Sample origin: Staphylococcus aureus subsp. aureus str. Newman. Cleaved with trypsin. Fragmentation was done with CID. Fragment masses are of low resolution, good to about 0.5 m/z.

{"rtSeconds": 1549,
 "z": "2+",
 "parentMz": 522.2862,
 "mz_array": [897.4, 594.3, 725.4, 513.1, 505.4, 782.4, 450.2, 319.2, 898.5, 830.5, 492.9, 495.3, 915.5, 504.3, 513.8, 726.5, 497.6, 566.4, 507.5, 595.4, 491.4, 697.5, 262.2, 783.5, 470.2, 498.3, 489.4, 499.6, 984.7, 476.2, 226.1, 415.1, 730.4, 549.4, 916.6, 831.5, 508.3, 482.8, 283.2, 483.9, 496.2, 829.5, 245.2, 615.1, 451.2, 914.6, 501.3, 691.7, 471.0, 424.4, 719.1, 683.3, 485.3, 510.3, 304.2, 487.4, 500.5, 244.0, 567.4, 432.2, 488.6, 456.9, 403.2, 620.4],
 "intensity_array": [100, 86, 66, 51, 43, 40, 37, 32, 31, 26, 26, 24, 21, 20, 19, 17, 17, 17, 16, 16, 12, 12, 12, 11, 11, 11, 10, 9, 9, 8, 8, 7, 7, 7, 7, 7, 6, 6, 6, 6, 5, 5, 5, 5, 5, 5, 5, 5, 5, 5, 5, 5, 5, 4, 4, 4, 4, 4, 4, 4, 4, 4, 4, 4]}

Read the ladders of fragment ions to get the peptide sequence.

With m/z 522.2862 and charge 2+, the precursor has a neutral mass of 1042.558 Da.

The y series is read from the C-terminus and starts from water plus a proton (19.018):
y2 262.2: +243.2 = a mass that would fit D + K/Q, or E + N, or G + W, or R + S
y3 319.2: +57.0 = G
y4 450.2: +131.0 = M
y5 549.4: +99.2 = V
y6 620.4: +71.0 = A
y8 830.5: +210.1 = a mass that would fit L/I + P
Between the last y ion and the whole peptide (MH+): 213.1 = R with the terminal +57.02

b ions read from the N-terminal end; the starting point is a proton (1.007):
b ion 424.4: +423.4 = a gap, not read here
b ion 495.3: +70.9 = A
b ion 594.3: +99.0 = V
b ion 725.4: +131.1 = M
b ion 782.4: +57.0 = G
b ion 897.4: +115.0 = D
Subtracting water and the last b ion from MH+: 128.2 = K/Q

Together the steps give (cam)-R[gap 210.1]AVMGD(K/Q), with each open stretch written as its mass.

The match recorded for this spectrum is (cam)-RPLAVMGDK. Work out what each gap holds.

210.1: PL, 210.137 by calculation
Total: 1042.559 Da calculated, 1042.558 Da from the precursor.

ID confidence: 85%
Annotation:
m/z 244.0: y2-H2O
m/z 245.2: y2-NH3
m/z 262.2: y2
m/z 283.2: a2
m/z 319.2: y3
m/z 424.4: b3
m/z 432.2: y4-H2O
m/z 450.2: y4
m/z 451.2: y4 13C
m/z 495.3: b4
m/z 496.2: b4 13C
m/z 513.1: precursor-H2O++
m/z 549.4: y5
m/z 566.4: a5
m/z 594.3: b5
m/z 595.4: b5 13C
m/z 620.4: y6
m/z 725.4: b6
m/z 726.5: b6 13C
m/z 782.4: b7
m/z 783.5: b7 13C
m/z 830.5: y8
m/z 831.5: y8 13C
m/z 897.4: b8
m/z 898.5: b8 13C